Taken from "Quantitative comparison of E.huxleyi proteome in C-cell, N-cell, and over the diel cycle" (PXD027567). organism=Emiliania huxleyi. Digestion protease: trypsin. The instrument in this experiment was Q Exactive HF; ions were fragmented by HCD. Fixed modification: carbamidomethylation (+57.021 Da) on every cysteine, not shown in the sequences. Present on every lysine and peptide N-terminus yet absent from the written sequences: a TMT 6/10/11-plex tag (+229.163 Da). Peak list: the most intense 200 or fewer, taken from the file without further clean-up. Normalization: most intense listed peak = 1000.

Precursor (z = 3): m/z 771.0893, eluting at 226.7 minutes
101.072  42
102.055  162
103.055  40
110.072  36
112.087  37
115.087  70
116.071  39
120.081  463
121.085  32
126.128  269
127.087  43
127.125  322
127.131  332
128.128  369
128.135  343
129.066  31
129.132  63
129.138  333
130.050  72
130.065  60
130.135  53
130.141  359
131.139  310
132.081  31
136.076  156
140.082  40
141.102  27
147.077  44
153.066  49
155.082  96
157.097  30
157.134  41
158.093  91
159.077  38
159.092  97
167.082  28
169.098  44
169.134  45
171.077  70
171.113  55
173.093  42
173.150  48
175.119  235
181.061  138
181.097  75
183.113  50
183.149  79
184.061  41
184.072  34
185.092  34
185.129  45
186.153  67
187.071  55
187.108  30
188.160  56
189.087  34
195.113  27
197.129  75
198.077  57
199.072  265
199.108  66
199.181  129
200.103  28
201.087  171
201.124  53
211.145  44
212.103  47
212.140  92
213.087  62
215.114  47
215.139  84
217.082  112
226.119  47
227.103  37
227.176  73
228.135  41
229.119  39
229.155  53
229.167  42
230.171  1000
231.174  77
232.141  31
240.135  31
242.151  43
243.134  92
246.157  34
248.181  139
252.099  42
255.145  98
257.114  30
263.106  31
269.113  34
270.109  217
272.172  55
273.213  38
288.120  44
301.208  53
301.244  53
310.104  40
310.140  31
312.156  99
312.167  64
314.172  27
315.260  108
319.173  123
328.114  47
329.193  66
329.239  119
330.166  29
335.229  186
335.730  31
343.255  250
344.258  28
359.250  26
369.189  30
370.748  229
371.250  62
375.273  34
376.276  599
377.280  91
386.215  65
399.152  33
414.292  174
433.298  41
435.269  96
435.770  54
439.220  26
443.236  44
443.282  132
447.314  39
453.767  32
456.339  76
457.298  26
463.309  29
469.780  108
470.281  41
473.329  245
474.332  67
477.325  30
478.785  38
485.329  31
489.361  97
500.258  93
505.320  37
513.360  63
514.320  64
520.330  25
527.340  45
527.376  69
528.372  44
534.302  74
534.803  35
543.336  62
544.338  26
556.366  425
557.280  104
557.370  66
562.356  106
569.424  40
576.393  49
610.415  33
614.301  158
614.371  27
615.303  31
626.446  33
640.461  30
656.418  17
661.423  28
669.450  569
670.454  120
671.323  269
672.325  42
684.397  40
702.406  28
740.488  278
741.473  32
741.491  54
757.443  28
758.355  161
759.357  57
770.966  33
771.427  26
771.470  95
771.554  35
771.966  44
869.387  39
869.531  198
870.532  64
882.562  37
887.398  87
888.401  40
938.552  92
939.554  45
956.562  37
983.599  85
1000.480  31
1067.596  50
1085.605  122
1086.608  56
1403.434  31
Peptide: VNLLAESELLLESGGGGGGGPR
How sure: confident, 99%
Elemental formula: C96[13C]4H168N27[15N]O34; Intensity explained: 48%; Cleavages seen: 20 of 21; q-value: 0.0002; Source protein: Uncharacterized protein (EHUX00137_LOCUS36262, A0A7S3TCR7); Protein positions: 170-191; Organism: Emiliania huxleyi
Peak identities: 175.12 is y1 | 272.17 is y2 | 329.19 is y3 | 386.22 is y4 | 443.24 is y5 | 500.26 is y6 | 557.28 is y7 | 614.30 is y8 | 671.32 is y9 | 758.36 is y10 | 887.40 is y11 | 1000.48 is y12 | 329.24 is b1 | 443.28 is b2 | 556.37 is b3 | 669.45 is b4 | 740.49 is b5 | 869.53 is b6 | 956.56 is b7 | 1085.61 is b8 | 158.09 is y1-NH3 | 255.15 is y2-NH3 | 312.17 is y3-NH3 | 369.19 is y4-NH3 | 869.39 is y11-H2O | 938.55 is b7-H2O | 1067.60 is b8-H2O | 301.24 is a1 | 528.37 is a3 | 212.10 is internal GGP | 270.11 is internal AES-H2O | 288.12 is internal AES | 312.16 is internal SEL-H2O | 314.17 is internal LAE | 330.17 is internal SEL | 102.06 is imm. E | 112.09 is imm. R-NH3 | 230.17 is whole tag | 126.13 is tag reporter | 127.13 is tag reporter | 127.13 is tag reporter | 128.13 is tag reporter | 128.14 is tag reporter | 129.13 is tag reporter | 129.14 is tag reporter | 130.14 is tag reporter | 130.14 is tag reporter | 131.14 is tag reporter | 231.17 is whole tag 13C | 557.37 is b3 13C | 615.30 is y8 13C | 670.45 is b4 13C | 672.33 is y9 13C | 741.49 is b5 13C | 759.36 is y10 13C | 870.53 is b6 13C | 888.40 is y11 13C | 939.55 is b7-H2O 13C | 1086.61 is b8 13C